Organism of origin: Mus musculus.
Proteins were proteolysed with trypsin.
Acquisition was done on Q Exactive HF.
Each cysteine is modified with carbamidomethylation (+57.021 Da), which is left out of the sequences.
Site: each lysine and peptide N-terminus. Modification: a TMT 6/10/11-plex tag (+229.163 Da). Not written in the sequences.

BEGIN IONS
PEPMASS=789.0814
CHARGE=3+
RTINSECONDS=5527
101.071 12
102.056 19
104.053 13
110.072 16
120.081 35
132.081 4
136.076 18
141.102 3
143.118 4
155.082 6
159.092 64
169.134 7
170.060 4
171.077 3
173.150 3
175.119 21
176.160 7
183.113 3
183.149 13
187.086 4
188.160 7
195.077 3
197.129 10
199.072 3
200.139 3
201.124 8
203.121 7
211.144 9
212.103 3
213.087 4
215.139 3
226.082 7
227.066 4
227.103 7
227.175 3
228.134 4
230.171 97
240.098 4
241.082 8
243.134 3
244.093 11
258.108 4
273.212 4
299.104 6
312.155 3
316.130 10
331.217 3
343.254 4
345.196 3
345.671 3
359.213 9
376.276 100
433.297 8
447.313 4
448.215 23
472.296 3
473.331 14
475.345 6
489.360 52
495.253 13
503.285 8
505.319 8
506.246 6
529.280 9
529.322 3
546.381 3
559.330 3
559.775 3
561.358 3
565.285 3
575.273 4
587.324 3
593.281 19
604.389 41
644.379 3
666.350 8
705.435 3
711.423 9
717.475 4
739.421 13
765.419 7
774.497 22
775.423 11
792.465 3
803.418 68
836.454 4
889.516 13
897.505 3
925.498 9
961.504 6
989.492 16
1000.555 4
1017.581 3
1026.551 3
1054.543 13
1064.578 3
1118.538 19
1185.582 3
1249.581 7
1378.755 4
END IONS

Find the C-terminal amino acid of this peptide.
Lysine [K].

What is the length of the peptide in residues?
A total of 16 residues.

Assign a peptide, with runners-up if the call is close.
EM(ox)SPLWEMVQDGIDLK (prob. 0.99)

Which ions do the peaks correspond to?
376.276 y1, 489.360 y2, 604.389 y3, 717.475 y4, 774.497 y5, 889.516 y6, 1017.581 y7, 359.213 b1, 506.246 b2, 593.281 b3, 803.418 b5, 989.492 b6, 1118.538 b7, 1249.581 b8, 1000.555 y7-NH3, 529.280 b3-CH4SO, 575.273 b3-H2O, 739.421 b5-CH4SO, 925.498 b6-CH4SO, 1054.543 b7-CH4SO, 1185.582 b8-CH4SO, 331.217 a1, 565.285 a3, 775.423 a5, 961.504 a6, 183.149 PL-CO internal, 200.139 VQ-CO internal, 211.144 PL internal, 228.134 VQ internal, 244.093 QD internal, 316.130 WE internal, 101.071 Q immonium, 102.056 E immonium, 104.053 M immonium, 159.092 W immonium, 230.171 whole tag

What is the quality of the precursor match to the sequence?
Theoretical m/z = 789.0776, thus error = +4.8 ppm.

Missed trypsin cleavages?
The peptide contains none.

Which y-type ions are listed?
y1, y2, y3, y4, y5, y6 and y7.

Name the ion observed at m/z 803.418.
For m/z 803.418, the assignment is b5: the first 5 residues (EMSPL), charge 1+.